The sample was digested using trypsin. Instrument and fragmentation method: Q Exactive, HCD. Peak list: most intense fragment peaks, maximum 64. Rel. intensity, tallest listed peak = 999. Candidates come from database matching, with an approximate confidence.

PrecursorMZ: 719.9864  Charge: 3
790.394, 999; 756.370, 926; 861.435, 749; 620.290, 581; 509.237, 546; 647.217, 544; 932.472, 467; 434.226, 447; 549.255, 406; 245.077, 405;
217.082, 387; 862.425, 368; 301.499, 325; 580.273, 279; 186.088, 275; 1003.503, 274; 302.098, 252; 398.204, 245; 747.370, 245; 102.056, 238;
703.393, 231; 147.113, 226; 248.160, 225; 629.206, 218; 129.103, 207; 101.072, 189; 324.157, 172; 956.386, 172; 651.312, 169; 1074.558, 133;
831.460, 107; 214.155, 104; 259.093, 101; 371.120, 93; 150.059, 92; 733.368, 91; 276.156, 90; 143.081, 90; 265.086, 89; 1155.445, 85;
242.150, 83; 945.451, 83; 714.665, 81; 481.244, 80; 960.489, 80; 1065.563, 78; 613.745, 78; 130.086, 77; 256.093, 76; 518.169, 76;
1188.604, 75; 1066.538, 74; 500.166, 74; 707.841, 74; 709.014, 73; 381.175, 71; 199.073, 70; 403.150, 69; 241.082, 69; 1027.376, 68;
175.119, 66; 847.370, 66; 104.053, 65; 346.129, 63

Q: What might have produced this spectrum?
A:
* DEGSEEPPEGQAAAGLAN[+0.9840]GETK [99%]

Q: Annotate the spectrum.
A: 101.07 -> immonium Q; 102.06 -> immonium E; 129.10 -> y1-H2O; 130.09 -> y1-NH3; 143.08 -> internal AA; 147.11 -> y1; 186.09 -> internal GQ; 217.08 -> a2; 241.08 -> internal EE-H2O; 242.15 -> internal AGL; 245.08 -> b2; 248.16 -> y2; 259.09 -> internal EE; 302.10 -> b3; 324.16 -> internal EPP; 371.12 -> b4-H2O; 381.18 -> internal PPEG; 434.23 -> y4; 500.17 -> b5-H2O; 509.24 -> internal PPEGQ; 518.17 -> b5; 549.26 -> y5; 580.27 -> internal PPEGQA; 620.29 -> y6; 629.21 -> b6-H2O; 647.22 -> b6; 707.84 -> y15(2+); 733.37 -> y7; 747.37 -> y16-H2O(2+); 756.37 -> y16(2+); 790.39 -> y8; 861.44 -> y9; 932.47 -> y10; 1003.50 -> y11; 1027.38 -> b10; 1155.45 -> b11

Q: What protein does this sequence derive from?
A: Thioredoxin related transmembrane protein 2 (TMX2, A0A1L1RNA9, Gallus gallus), residues 302 to 323.